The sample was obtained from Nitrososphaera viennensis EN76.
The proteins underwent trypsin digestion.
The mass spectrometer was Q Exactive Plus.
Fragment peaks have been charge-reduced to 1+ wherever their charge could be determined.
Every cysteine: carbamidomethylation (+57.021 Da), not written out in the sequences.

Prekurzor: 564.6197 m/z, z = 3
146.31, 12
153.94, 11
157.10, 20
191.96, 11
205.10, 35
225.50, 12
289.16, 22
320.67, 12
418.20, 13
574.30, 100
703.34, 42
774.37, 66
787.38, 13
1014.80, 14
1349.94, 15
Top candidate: TMLASLMGLAEGVENR
Estimated probability: 90%
Mods: none; Chemical formula: C70H122N20O24S2; Calculated monoisotopic mass: 1690.8382 Da; Error: -0.6 ppm; Intensity explained: 78%; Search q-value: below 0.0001; From protein: Acetyl-CoA synthetase (ADP-forming) (NVIE_024650, A0A060HJJ1); Position in protein: 407-422; Organism: Nitrososphaera viennensis; Neutral mass: 1690.837 Da
Ions assigned: int(GV) = 157.10, a2 = 205.10, y2 = 289.16, y3 = 418.20, y5 = 574.30, y6 = 703.34, y7 = 774.37, b8-H2O = 787.38